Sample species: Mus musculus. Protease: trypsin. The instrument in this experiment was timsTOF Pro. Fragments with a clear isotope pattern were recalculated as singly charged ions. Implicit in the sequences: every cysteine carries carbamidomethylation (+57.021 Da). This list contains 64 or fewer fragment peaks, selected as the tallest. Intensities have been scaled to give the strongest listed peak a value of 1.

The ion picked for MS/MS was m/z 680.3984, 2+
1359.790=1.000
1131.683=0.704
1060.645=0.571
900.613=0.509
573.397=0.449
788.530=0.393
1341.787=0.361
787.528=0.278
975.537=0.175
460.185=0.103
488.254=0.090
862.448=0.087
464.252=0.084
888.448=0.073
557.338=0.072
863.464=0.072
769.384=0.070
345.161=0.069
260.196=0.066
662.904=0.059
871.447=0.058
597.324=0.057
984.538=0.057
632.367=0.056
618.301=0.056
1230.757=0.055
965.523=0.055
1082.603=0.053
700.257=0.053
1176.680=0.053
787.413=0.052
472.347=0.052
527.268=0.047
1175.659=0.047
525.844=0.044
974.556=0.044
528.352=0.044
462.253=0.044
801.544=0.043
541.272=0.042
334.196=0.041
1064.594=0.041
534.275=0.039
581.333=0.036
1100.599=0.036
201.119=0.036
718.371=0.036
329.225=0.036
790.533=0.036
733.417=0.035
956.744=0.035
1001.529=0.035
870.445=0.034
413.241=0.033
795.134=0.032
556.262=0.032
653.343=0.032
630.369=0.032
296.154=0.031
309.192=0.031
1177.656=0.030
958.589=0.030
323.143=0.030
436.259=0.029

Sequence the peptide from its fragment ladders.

The neutral mass is 1358.782 Da for the 2+ precursor at m/z 680.3984.

y series, reading in from the C-terminus, initial value water plus a proton (19.018):
y2 260.196: +241.178 = tentatively K + L/I, order unknown
y4 472.347: +212.151 = tentatively L/I + V, order unknown
y5 573.397: +101.050 = T
y 787.528: +214.131 = tentatively L/I + T, order unknown
y 900.613: +113.085 = L/I
y 1060.645: +160.032 = C(+57.02)
y 1131.683: +71.038 = A
y 1230.757: +99.074 = V
Gap from the last y ion to MH+: 129.03 = E

Take a proton (1.007) as the start and read the b series from the N-terminus:
b 460.185: +459.178 = residues left unassigned
b 787.413: +327.228 = residues left unassigned
b 888.448: +101.035 = T
b 1001.529: +113.081 = L/I
b 1100.599: +99.070 = V
From the last b ion to the whole peptide (MH+, less water): 241.18 = tentatively K + L/I, order unknown

These singly charged ions give only part of the sequence: EVACL{214.131}TLV{241.178}. L stands for leucine or isoleucine, which have the same mass.

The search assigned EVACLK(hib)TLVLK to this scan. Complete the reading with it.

The gap of 214.131 is K(hib), calculated 214.132.
The gap of 241.178 is LK, calculated 241.179.
The whole peptide comes to 1358.784 Da, against 1358.782 measured.

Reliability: good, 90%
Assigned peaks: y2 at 260.196, y4 at 472.347, y5 at 573.397, y6 at 787.528, y7 at 900.613, y8 at 1060.645, y9 at 1131.683, y10 at 1230.757, b4 at 460.185, b6 at 787.413, b7 at 888.448, b8 at 1001.529, b9 at 1100.599, y9-H2O 2+ at 557.338, b6-H2O at 769.384, b7-H2O at 870.445, b9-H2O at 1082.603, parent at 1359.790, ACL internal at 345.161, CLK(hib) internal at 488.254